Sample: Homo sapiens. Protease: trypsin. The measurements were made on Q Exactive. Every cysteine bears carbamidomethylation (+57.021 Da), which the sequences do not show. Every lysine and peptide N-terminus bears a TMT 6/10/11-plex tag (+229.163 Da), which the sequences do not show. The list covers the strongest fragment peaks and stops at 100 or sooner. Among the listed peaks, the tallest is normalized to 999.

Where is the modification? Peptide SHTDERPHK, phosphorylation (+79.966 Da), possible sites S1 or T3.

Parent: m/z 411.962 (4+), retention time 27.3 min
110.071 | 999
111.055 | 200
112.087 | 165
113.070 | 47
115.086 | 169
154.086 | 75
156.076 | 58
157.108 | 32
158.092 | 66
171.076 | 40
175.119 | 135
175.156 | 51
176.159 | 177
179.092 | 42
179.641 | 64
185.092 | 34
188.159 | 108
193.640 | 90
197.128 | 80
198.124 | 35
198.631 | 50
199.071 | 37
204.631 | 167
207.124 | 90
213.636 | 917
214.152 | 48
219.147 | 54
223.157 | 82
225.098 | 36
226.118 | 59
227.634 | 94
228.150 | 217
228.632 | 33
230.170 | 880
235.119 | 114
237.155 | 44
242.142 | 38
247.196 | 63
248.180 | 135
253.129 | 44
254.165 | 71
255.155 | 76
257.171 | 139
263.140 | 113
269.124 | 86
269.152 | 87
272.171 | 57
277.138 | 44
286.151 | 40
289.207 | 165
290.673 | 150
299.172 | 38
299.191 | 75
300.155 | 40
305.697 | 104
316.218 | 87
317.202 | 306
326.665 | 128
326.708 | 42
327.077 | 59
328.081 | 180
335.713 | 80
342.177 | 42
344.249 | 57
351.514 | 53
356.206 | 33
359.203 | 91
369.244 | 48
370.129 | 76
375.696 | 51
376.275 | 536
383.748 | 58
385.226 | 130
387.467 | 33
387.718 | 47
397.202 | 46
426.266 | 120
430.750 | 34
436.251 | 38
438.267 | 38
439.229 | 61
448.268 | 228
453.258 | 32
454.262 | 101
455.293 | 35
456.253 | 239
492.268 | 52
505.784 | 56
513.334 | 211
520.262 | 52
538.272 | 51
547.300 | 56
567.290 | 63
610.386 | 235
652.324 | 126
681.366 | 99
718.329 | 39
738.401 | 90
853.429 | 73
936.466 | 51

On the basis of b2^2 at 227.634, b1 at 317.202 and b2 at 454.262, the site that fits is T3, not S1. It sits on T3: SHT(ph)DERPHK.

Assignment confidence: 0.99
Assigned peaks: 376.275 is y1; 513.334 is y2; 257.171 is y2^2; 610.386 is y3; 305.697 is y3^2; 383.748 is y4^2; 448.268 is y5^2; 505.784 is y6^2; 317.202 is b1; 454.262 is b2; 227.634 is b2^2; 547.300 is y7-98^2; 436.251 is b2-18; 269.152 is b3-98^2; 652.324 is b4-98; 326.665 is b4-98^2; 289.207 is a1; 426.266 is a2; 387.467 is precursor-98^4; 520.262 is internal-ERPH; 110.071 is imm H; 112.087 is imm R-17; 230.170 is tag ion; 387.718 is precursor-98^4+i